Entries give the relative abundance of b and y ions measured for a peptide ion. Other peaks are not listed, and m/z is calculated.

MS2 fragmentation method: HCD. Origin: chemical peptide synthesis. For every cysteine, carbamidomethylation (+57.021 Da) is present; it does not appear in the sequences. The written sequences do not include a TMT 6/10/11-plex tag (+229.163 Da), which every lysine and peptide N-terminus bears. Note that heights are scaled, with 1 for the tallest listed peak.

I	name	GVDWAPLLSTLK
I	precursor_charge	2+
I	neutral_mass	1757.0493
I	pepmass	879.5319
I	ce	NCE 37
287.192 → 0.11 <b1>
376.276 → 0.31 <y1>
386.260 → 0.13 <b2>
489.360 → 0.14 <y2>
501.287 → 1.00 <b3>
590.407 → 0.12 <y3>
677.440 → 0.23 <y4>
687.366 → 0.37 <b4>
758.403 → 0.51 <b5>
790.524 → 0.12 <y5>
855.456 → 0.04 <b6>
903.608 → 0.03 <y6>
968.540 → 0.10 <b7>
1000.660 → 0.48 <y7>
1071.698 → 0.11 <y8>
1081.624 → 0.07 <b8>
1168.656 → 0.03 <b9>
1257.777 → 0.12 <y9>
1269.704 → 0.02 <b10>
1372.804 → 0.04 <y10>
1382.788 → 0.02 <b11>

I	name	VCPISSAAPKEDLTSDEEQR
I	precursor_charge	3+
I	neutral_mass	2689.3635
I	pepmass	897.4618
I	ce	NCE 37
175.119 → 0.41 <y1>
303.178 → 0.86 <y2>
329.239 → 1.00 <b1>
432.220 → 0.23 <y3>
489.269 → 0.86 <b2>
561.263 → 0.80 <y4>
586.322 → 0.05 <b3>
676.290 → 0.05 <y5>
699.406 → 0.29 <b4>
735.431 → 0.10 <b10(2+)>
763.322 → 0.08 <y6>
786.438 → 0.12 <b5>
789.894 → 0.02 <y11(2+)>
799.952 → 0.08 <b11(2+)>
838.420 → 0.48 <y12(2+)>
857.466 → 0.37 <b12(2+)>
864.369 → 0.09 <y7>
873.470 → 0.13 <b6>
873.939 → 0.11 <y13(2+)>
909.458 → 0.06 <y14(2+)>
914.008 → 0.05 <b13(2+)>
944.507 → 0.21 <b7>
952.974 → 0.05 <y15(2+)>
964.532 → 0.03 <b14(2+)>
977.453 → 0.39 <y8>
996.490 → 0.10 <y16(2+)>
1015.544 → 0.24 <b8>
1053.032 → 0.03 <y17(2+)>
1065.561 → 0.16 <b16(2+)>
1092.480 → 0.09 <y9>
1101.558 → 0.16 <y18(2+)>
1130.083 → 0.05 <b17(2+)>
1181.573 → 0.13 <y19(2+)>
1194.604 → 0.07 <b18(2+)>
1221.523 → 0.06 <y10>
1258.633 → 0.06 <b19(2+)>
1675.834 → 0.03 <y12>

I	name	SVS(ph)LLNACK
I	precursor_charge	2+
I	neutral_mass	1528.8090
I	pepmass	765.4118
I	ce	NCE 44
317.202 → 1.00 <b1>
376.276 → 0.58 <y1>
416.271 → 0.32 <b2>
536.306 → 0.38 <y2>
607.344 → 0.26 <y3>
721.386 → 0.27 <y4>
834.471 → 0.13 <y5>
947.555 → 0.04 <y6>

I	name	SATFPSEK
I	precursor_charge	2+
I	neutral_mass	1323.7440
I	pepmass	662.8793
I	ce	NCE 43
317.202 → 0.47 <b1>
376.276 → 0.56 <y1>
388.239 → 0.47 <b2>
489.287 → 0.82 <b3>
505.318 → 0.14 <y2>
592.350 → 0.19 <y3>
636.355 → 0.41 <b4>
689.403 → 1.00 <y4>
820.440 → 0.04 <b6>
836.472 → 0.17 <y5>
937.519 → 0.09 <y6>
949.483 → 0.06 <b7>

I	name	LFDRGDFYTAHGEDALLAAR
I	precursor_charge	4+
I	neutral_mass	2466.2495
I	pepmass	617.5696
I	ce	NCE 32
175.119 → 0.14 <y1>
215.642 → 0.01 <y4(2+)>
246.156 → 0.04 <y2>
317.193 → 0.17 <y3>
343.254 → 0.02 <b1>
381.229 → 0.05 <b4(2+)>
430.277 → 0.33 <y4>
467.253 → 0.28 <b6(2+)>
490.323 → 0.02 <b2>
518.263 → 0.29 <b11(3+)>
526.778 → 0.34 <y10(2+)>
537.270 → 0.30 <b12(3+)>
540.787 → 0.06 <b7(2+)>
543.361 → 0.20 <y5>
562.296 → 0.03 <y11(2+)>
580.284 → 0.34 <b13(3+)>
605.350 → 0.11 <b3>
614.398 → 0.32 <y6>
618.627 → 0.94 <b14(3+)>
621.643 → 0.08 <y17(3+)>
622.319 → 0.13 <b8(2+)>
642.306 → 0.54 <b15(3+)>
672.843 → 0.37 <b9(2+)>
680.000 → 0.12 <b16(3+)>
708.361 → 1.00 <b10(2+)>
717.695 → 0.03 <b17(3+)>
729.425 → 0.28 <y7>
741.374 → 0.02 <b18(3+)>
767.886 → 0.06 <y14(2+)>
776.891 → 0.06 <b11(2+)>
853.910 → 0.02 <y16(2+)>
858.468 → 0.13 <y8>
915.489 → 0.46 <y9>
962.955 → 0.03 <b15(2+)>
1052.548 → 0.03 <y10>

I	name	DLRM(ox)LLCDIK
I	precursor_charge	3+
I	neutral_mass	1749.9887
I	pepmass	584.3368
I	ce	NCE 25
307.695 → 0.17 <b3(2+)>
345.197 → 0.77 <b1>
376.276 → 0.27 <y1>
381.212 → 0.08 <b4(2+)>
382.712 → 0.11 <y4(2+)>
439.254 → 0.04 <y5(2+)>
458.281 → 0.03 <b2>
489.360 → 0.92 <y2>
494.297 → 0.12 <b6(2+)>
574.312 → 0.11 <b7(2+)>
604.387 → 0.26 <y3>
631.825 → 1.00 <b8(2+)>
688.367 → 0.10 <b9(2+)>
703.907 → 0.75 <y9(2+)>
761.418 → 0.08 <b4>
764.417 → 0.43 <y4>
877.501 → 0.12 <y5>
990.586 → 0.05 <y6>

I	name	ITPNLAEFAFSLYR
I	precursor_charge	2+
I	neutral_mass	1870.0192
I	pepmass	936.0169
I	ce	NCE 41
175.119 → 0.49 <y1>
338.182 → 0.12 <y2>
343.254 → 1.00 <b1>
444.302 → 0.54 <b2>
451.266 → 0.10 <y3>
538.298 → 0.13 <y4>
655.398 → 0.37 <b4>
685.367 → 0.10 <y5>
756.404 → 0.12 <y6>
768.482 → 0.21 <b5>
839.519 → 0.17 <b6>
903.472 → 0.33 <y7>
968.561 → 0.35 <b7>
1032.515 → 0.11 <y8>
1103.552 → 0.19 <y9>
1115.630 → 0.08 <b8>
1186.667 → 0.07 <b9>
1216.636 → 0.10 <y10>
1330.679 → 0.08 <y11>
1333.735 → 0.02 <b10>
1420.767 → 0.02 <b11>
1427.732 → 0.47 <y12>
1528.779 → 0.13 <y13>
1696.915 → 0.03 <b13>

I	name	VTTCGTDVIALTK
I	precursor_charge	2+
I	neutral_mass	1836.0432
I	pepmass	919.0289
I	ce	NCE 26
329.239 → 1.00 <b1>
376.276 → 0.68 <y1>
430.286 → 0.38 <b2>
477.323 → 0.69 <y2>
531.334 → 0.32 <b3>
590.407 → 0.49 <y3>
661.445 → 0.69 <y4>
691.365 → 0.24 <b4>
748.386 → 0.12 <b5>
774.529 → 0.44 <y5>
849.434 → 0.13 <b6>
873.597 → 0.70 <y6>
964.461 → 0.87 <b7>
988.624 → 0.16 <y7>
1063.529 → 0.34 <b8>
1089.672 → 0.11 <y8>
1146.693 → 0.23 <y9>
1176.613 → 0.47 <b9>
1247.650 → 0.39 <b10>
1306.724 → 0.32 <y10>
1360.734 → 0.34 <b11>
1407.771 → 0.24 <y11>
1461.782 → 0.20 <b12>
1508.819 → 0.52 <y12>

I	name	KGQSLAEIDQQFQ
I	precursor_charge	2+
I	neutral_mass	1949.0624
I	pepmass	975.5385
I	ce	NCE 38
147.076 → 0.25 <y1>
294.145 → 0.19 <y2>
422.203 → 0.01 <y3>
522.334 → 0.35 <b6(2+)>
586.856 → 1.00 <b7(2+)>
643.398 → 0.20 <b8(2+)>
644.450 → 0.05 <b2>
700.911 → 0.88 <b9(2+)>
764.940 → 0.26 <b10(2+)>
772.508 → 0.10 <b3>
828.970 → 0.11 <b11(2+)>
859.540 → 0.12 <b4>
972.624 → 0.13 <b5>
1043.661 → 0.13 <b6>
1172.704 → 0.24 <b7>
1285.788 → 0.06 <b8>
1400.815 → 0.11 <b9>
1528.874 → 0.02 <b10>